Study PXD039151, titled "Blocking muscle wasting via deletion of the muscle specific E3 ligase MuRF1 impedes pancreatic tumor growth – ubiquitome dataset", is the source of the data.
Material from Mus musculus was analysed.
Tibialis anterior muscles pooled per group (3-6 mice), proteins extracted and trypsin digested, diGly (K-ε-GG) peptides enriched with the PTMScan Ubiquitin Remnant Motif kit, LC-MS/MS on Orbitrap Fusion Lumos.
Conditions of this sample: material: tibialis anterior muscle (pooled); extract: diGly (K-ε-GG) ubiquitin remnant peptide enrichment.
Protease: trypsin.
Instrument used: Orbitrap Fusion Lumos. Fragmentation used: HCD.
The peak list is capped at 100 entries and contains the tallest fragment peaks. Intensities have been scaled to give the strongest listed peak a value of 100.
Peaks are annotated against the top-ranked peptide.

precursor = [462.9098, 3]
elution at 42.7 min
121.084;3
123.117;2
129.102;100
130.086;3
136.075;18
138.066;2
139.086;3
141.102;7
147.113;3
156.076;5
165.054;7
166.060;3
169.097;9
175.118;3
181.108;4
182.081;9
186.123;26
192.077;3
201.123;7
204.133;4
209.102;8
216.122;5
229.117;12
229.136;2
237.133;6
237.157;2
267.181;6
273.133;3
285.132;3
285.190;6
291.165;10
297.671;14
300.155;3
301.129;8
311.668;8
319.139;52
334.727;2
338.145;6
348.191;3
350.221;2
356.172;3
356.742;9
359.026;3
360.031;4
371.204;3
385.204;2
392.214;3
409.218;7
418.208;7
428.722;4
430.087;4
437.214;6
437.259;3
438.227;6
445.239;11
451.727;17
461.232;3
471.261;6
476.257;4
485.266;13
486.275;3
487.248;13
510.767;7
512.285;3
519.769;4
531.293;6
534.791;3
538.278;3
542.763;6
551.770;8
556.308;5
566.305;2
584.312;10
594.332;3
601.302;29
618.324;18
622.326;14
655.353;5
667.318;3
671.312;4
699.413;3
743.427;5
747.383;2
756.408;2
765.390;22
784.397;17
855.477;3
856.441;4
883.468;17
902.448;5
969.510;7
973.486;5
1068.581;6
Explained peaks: 136.08 is Imm-Y, 169.10 is b2-NH3, 181.11 is internal-AH-CO, 182.08 is y1, 186.12 is b2, 201.12 is internal-SL, 209.10 is internal-AH, 229.12 is internal-VE, 237.13 is internal-VH, 267.18 is b3-H2O, 285.13 is internal-HF, 285.19 is b3, 300.16 is internal-VEA, 301.13 is y2-H2O, 311.67 is b6++, 319.14 is y2, 338.15 is internal-EAH, 348.19 is internal-FSL, 356.17 is internal-AHF, 385.20 is b7++, 418.21 is y3, 428.72 is b8++, 437.21 is internal-VEAH, 451.73 is y7++, 476.26 is b9-H2O++, 485.27 is b5, 487.25 is y8++, 531.29 is y4, 534.79 is b10++, 542.76 is y9-H2O++, 551.77 is y9++, 594.33 is a6, 601.30 is y10++, 618.32 is y5, 622.33 is b6, 747.38 is y6-H2O, 765.39 is y6, 856.44 is b8, 902.45 is y7, 969.51 is b9, 973.49 is y8, 1068.58 is b10
Peptide matches:
- GKVEAHFSLVHY [high]
Modified residues: none | Monoisotopic mass: 1385.7092 Da | Precursor error: -1.2 ppm | Explained intensity: 54% | Cleavages seen: 10 of 11 | Source protein: Myosin-1 (Myh1, Q5SX40) | Protein positions: 574-585 | Specificity: one end was not made by the enzyme | Residues whose order the peaks leave open: G1-K2